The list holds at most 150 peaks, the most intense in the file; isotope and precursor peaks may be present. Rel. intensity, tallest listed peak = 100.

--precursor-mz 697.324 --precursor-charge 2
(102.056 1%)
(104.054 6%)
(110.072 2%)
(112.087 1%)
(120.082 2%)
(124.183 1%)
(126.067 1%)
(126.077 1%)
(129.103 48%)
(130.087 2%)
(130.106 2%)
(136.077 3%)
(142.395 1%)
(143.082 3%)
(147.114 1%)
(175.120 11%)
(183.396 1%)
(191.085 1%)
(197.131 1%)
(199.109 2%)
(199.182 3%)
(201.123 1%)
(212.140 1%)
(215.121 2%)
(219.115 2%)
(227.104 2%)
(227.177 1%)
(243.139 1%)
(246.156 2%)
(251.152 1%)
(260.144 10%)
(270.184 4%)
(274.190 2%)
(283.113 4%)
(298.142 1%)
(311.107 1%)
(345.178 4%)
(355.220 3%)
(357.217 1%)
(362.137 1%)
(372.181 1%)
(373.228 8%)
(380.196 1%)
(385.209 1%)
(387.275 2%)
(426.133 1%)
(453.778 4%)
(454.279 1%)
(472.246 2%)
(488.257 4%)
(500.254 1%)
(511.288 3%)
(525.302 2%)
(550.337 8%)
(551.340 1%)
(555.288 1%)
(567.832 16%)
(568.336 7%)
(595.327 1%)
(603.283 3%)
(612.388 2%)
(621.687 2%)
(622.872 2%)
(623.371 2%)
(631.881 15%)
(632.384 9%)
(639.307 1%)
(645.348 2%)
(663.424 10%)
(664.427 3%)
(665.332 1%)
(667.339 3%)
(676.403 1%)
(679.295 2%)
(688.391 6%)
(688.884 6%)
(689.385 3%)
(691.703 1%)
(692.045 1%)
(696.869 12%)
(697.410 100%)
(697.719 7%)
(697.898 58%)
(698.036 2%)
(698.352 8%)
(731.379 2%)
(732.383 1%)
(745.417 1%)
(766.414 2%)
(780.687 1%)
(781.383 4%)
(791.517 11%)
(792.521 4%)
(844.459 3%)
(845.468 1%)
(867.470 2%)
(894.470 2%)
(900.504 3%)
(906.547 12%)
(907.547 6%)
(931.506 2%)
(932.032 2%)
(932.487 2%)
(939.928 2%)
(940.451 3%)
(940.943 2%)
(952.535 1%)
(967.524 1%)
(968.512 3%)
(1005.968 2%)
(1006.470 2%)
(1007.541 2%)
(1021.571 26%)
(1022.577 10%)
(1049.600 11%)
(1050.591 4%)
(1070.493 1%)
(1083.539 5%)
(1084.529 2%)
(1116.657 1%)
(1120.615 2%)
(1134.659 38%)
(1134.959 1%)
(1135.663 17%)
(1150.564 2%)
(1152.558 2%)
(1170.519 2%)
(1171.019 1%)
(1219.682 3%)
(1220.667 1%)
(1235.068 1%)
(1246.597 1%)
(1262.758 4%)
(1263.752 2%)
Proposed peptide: M(+15.99)YDTTVYDTLR
How sure: strong
Modified residues: oxidation on M1 | Molecular formula: C60H92N14O22S | Calculated mass: 1392.6231 Da | Explained intensity: 7% | Protein's organism: Acididesulfobacillus acetoxydans | Measured neutral mass: 1392.633 Da | Order taken from the database: Y7-L10
Interpreted peaks: 104.054 immonium M, 112.087 immonium R-NH3, 136.077 immonium Y, 175.120 y1, 283.113 a2, 311.107 b2, 362.137 b3-CH4SO, 426.133 b3, 667.339 y5, 766.414 y6, 867.470 y7, 968.512 y8, 1083.539 y9, 1246.597 y10
Probable second peptide in the scan: MKLDDKLYLVR, charge 2, m/z 697.39; its peaks: 260.144 b2, 274.190 y2, 373.228 b3, 387.275 y3, 488.257 b4, 550.337 y4, 603.283 b5, 663.424 y5, 731.379 b6, 791.517 y6, 844.459 b7, 906.547 y7, 1021.571 y8, 1120.615 b9, 1134.659 y9, 1219.682 b10, 1262.758 y10

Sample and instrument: Sample organism: Acididesulfobacillus acetoxydans. Recorded for this sample: strain: DSM 29876; material: cells; medium: anoxic basal medium with glycerol and yeast extract; time: mid-exponential phase; treatment: nitrate as electron acceptor (20 mM nitrate). For digestion, trypsin was used. Instrument: Orbitrap Exploris 480 (fragmentation by HCD).